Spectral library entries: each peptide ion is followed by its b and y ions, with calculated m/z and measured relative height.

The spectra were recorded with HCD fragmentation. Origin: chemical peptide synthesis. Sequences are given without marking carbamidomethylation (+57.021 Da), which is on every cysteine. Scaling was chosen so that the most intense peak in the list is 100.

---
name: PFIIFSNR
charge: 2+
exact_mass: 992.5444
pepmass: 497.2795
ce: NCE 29
peaks:
  175.119: 4  # y1
  245.128: 87  # b2
  289.162: 1  # y2
  318.677: 1  # y5²⁺
  358.213: 30  # b3
  376.194: 11  # y3
  471.297: 3  # b4
  523.262: 49  # y4
  618.365: 1  # b5
  636.346: 82  # y5
  749.430: 100  # y6
  896.499: 42  # y7

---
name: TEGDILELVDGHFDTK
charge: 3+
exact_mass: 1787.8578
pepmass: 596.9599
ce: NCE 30
peaks:
  147.113: 46  # y1
  231.098: 100  # b2
  248.160: 90  # y2
  288.119: 14  # b3
  363.187: 12  # y3
  403.146: 36  # b4
  410.185: 10  # y7²⁺
  459.719: 13  # y8²⁺
  510.256: 30  # y4
  637.325: 51  # y11²⁺
  693.867: 21  # y12²⁺
  704.336: 48  # y6
  751.380: 13  # y13²⁺
  758.357: 14  # b7
  779.891: 80  # y14²⁺
  819.363: 73  # y7
  844.412: 15  # y15²⁺
  918.432: 84  # y8
  1031.516: 60  # y9
  1160.558: 37  # y10
  1273.642: 23  # y11

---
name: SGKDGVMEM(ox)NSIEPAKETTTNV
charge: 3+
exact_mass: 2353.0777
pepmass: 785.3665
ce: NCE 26
peaks:
  118.086: 6  # y1
  232.129: 32  # y2
  333.177: 9  # y3
  388.183: 8  # b4
  480.753: 26  # y9²⁺
  533.221: 6  # b10²⁺
  544.273: 22  # b6
  576.737: 28  # b11²⁺
  633.279: 9  # b12²⁺
  675.313: 15  # b7
  697.800: 25  # b13²⁺
  792.410: 6  # y7
  804.356: 11  # b8
  951.391: 6  # b9
  955.448: 6  # y17²⁺
  960.500: 100  # y9
  960.938: 9  # b18²⁺
  1011.461: 9  # b19²⁺
  1061.985: 15  # b20²⁺
  1089.542: 43  # y10
  1119.007: 10  # b21²⁺
  1152.466: 13  # b11
  1202.626: 9  # y11
  1265.550: 13  # b12
  1394.593: 20  # b13

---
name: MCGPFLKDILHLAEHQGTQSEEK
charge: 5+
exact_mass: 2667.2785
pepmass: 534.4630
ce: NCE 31
peaks:
  147.113: 100  # y1
  276.155: 57  # y2
  292.078: 30  # b2
  349.100: 18  # b3
  453.712: 12  # y8²⁺
  492.230: 45  # y4
  498.571: 31  # y13³⁺
  522.241: 14  # y9²⁺
  573.960: 15  # y15³⁺
  588.297: 25  # b15³⁺
  588.301: 25  # b10²⁺
  612.302: 18  # y16³⁺
  620.289: 25  # y5
  622.281: 46  # y11²⁺
  649.990: 16  # b17³⁺
  655.001: 18  # y17³⁺
  678.823: 67  # y12²⁺
  692.695: 15  # y18³⁺
  713.373: 11  # b12²⁺
  721.336: 29  # y6
  747.353: 45  # y13²⁺
  748.891: 20  # b13²⁺
  774.069: 27  # y20³⁺
  778.358: 72  # y7
  813.413: 21  # b14²⁺
  906.416: 13  # y8

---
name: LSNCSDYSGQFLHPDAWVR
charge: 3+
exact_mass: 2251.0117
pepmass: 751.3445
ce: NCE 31
peaks:
  175.119: 42  # y1
  201.123: 26  # b2
  274.187: 7  # y2
  315.166: 6  # b3
  440.725: 9  # y7²⁺
  531.304: 24  # y4
  570.801: 6  # y9²⁺
  663.341: 29  # y11²⁺
  706.857: 36  # y12²⁺
  743.383: 100  # y6
  788.389: 32  # y13²⁺
  845.902: 15  # y14²⁺
  880.442: 48  # y7
  889.418: 26  # y15²⁺
  969.434: 17  # y16²⁺
  993.526: 14  # y8
  1026.455: 9  # y17²⁺
  1069.971: 9  # y18²⁺
  1140.595: 13  # y9
  1412.707: 8  # y12

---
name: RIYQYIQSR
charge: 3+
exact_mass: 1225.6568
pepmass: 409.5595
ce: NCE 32
peaks:
  175.119: 100  # y1
  262.151: 12  # y2
  270.192: 8  # b2
  390.210: 62  # y3
  433.256: 24  # b3
  503.294: 35  # y4
  561.314: 46  # b4
  666.357: 19  # y5
  724.378: 24  # b5

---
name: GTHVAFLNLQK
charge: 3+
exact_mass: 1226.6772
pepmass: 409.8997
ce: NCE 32
peaks:
  147.113: 27  # y1
  275.171: 38  # y2
  296.135: 72  # b3
  388.255: 35  # y3
  395.204: 48  # b4
  466.241: 100  # b5
  502.298: 100  # y4
  613.309: 97  # b6
  615.382: 28  # y5
  726.393: 13  # b7